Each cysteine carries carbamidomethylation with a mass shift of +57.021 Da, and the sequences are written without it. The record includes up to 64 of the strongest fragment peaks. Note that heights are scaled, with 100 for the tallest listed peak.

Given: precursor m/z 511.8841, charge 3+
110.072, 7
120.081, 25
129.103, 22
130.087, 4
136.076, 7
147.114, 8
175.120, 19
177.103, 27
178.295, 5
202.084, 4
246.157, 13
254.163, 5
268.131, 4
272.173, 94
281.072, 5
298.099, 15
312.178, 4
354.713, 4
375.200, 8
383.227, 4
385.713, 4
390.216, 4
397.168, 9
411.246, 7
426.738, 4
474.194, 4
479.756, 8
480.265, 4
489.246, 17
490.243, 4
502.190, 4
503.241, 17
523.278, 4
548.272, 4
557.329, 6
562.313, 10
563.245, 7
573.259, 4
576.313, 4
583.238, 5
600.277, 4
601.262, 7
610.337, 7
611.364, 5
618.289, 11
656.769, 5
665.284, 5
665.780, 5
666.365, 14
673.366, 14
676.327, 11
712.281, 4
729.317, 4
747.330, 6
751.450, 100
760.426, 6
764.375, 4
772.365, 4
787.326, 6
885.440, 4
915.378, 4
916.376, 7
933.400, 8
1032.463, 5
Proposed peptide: GFCHVGEEENEAR [very high, 99%]
Mods: only the fixed ones; Formula: C62H92N20O24S; Calculated mass: 1532.6314 Da; Cleavages seen: 9 of 12; From protein: PHD finger protein 6 (PHF6, Q8IWS0); Protein positions: 213-225; Taxon: Homo sapiens; Peptide ends: one end was not made by the enzyme; Residues whose order the peaks leave open: G1-F2, C3-H4, G6-E7
Ion assignments: {"110.072": "H immonium", "120.081": "F immonium", "175.120": "y1", "177.103": "a2", "246.157": "y2", "375.200": "y3", "397.168": "internal-CHV", "474.194": "a4", "489.246": "y4", "502.190": "b4", "600.277": "y5-H2O", "601.262": "b5", "618.289": "y5", "656.769": "y11-NH3^2", "665.284": "y11^2", "665.780": "y11^2 isotope", "729.317": "y6-H2O", "747.330": "y6", "787.326": "b7", "915.378": "y8-H2O", "916.376": "b8", "933.400": "y8", "1032.463": "y9"}

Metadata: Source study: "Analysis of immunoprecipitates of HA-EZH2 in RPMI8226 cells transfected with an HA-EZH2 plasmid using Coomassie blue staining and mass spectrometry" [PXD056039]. Source organism: Homo sapiens. The protein sample was treated with trypsin for digestion. Mass spectrometer LTQ Orbitrap, fragmentation HCD.